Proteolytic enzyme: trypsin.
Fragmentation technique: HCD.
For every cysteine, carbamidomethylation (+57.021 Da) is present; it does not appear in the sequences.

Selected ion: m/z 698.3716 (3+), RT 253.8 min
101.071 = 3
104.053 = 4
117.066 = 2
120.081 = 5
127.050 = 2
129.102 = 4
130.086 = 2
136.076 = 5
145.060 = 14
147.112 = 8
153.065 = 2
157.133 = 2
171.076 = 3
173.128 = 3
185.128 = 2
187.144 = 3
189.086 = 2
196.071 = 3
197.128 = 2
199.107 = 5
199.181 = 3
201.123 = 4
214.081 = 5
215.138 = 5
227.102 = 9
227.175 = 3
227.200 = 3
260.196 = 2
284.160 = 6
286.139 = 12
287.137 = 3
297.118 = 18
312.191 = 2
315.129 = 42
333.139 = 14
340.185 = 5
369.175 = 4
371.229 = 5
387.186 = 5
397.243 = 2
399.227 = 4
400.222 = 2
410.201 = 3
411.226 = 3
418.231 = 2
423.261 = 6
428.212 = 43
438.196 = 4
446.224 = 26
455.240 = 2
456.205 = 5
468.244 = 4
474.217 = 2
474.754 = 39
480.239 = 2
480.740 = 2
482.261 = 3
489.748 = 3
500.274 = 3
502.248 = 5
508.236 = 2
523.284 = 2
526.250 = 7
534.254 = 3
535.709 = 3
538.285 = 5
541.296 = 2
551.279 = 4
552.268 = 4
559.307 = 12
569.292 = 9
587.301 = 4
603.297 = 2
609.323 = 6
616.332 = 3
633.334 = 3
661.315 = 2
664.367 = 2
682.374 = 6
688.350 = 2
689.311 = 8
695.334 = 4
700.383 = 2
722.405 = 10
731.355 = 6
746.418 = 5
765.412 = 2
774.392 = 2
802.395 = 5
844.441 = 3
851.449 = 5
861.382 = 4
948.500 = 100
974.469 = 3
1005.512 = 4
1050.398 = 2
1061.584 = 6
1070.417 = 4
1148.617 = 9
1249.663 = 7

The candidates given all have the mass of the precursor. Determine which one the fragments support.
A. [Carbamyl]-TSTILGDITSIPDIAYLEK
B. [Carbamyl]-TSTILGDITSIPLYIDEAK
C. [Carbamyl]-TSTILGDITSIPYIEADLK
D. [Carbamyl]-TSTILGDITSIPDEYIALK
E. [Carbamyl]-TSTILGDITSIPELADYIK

E, peptide [Carbamyl]-TSTILGDITSIPELADYIK. Matched b and y ions stand at 14 for A, 14 for B, 15 for C, 15 for D and 19 for E.

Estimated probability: 99%
Marked peaks: 948.500 -> y(8), 428.212 -> b(4)-H2O, 315.129 -> b(3)-H2O, 474.754 -> y(8)^2, 446.224 -> b(4), 333.139 -> b(3), 145.060 -> b(1), 559.307 -> b(5), 286.139 -> LGD internal, 722.405 -> y(6), 227.102 -> PE internal, 1148.617 -> y(10), 689.311 -> PELADY internal, 147.112 -> y(1), 1249.663 -> y(11), 526.250 -> PELAD internal, 609.323 -> y(5), 1061.584 -> y(9), 731.355 -> b(7), 423.261 -> y(3), 851.449 -> y(7), 214.081 -> b(2)-H2O, 538.285 -> y(4), 215.138 -> TI internal, 387.186 -> GDIT internal, 340.185 -> IPE internal, 136.076 -> Imm-Y, 199.107 -> PE-CO internal, 129.102 -> y(1)-H2O, 201.123 -> SI internal, 844.441 -> b(8), 173.128 -> SI-CO internal, 227.175 -> IL internal, 171.076 -> ST-H2O internal, 199.181 -> IL-CO internal, 616.332 -> b(6), 187.144 -> TI-CO internal, 157.133 -> LA-CO internal, 541.296 -> b(5)-H2O, 130.086 -> y(1)-NH3, 189.086 -> ST internal, 260.196 -> y(2), 197.128 -> TI-H2O internal, 117.066 -> a(1), 185.128 -> LA internal, 418.231 -> a(4)